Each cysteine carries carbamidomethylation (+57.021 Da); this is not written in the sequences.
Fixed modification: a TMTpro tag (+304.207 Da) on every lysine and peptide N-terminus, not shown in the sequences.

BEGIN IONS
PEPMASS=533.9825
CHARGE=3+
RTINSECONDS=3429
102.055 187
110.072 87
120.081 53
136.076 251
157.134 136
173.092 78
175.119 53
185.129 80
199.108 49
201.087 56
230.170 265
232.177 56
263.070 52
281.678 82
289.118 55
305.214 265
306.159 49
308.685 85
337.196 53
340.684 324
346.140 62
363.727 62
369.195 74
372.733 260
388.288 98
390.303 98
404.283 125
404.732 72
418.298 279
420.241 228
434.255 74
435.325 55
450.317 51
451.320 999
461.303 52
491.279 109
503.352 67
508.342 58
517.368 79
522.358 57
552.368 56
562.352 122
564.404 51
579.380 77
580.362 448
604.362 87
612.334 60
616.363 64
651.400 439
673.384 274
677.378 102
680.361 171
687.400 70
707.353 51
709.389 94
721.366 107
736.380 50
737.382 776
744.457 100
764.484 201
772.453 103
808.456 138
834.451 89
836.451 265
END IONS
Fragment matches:
451.320,y1 +K
580.362,y2 +E
651.400,y3 +A
764.484,y4 +L
418.298,b1 +I
680.361,b3 +DM[Oxidation]
737.382,b4 +G
836.451,b5 +V
562.352,y2-H2O
281.678,y2-H2O++
616.363,b3-CH4SO
673.384,b4-CH4SO
772.453,b5-CH4SO
390.303,a1
709.389,a4
808.456,a5
157.134,int(LA-CO)
173.092,int(AE-CO)
185.129,int(LA)
201.087,int(AE)
263.070,int(DM[Oxidation])
102.055,imm(E)
305.214,tag ion
Proposed peptide: IDM[Oxidation]GVLAEK (confident, 99%)
Molecular formula: C58[13C]14H124N12[15N]4O21S | Monoisotopic mass: 1598.9199 Da | Precursor mass error: +3.6 ppm | Matched intensity: 58% | Cleavages seen: 7 of 8 | Protein: Eukaryotic translation initiation factor 3 subunit E (TIF3E1, Q9C5Z3) | Location: 360-368

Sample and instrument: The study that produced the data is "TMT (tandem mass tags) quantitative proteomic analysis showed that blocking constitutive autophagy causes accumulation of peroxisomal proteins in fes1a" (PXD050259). The sample analysed here came from Arabidopsis thaliana. Digestion enzyme: trypsin. Acquisition: HCD on Q Exactive HF.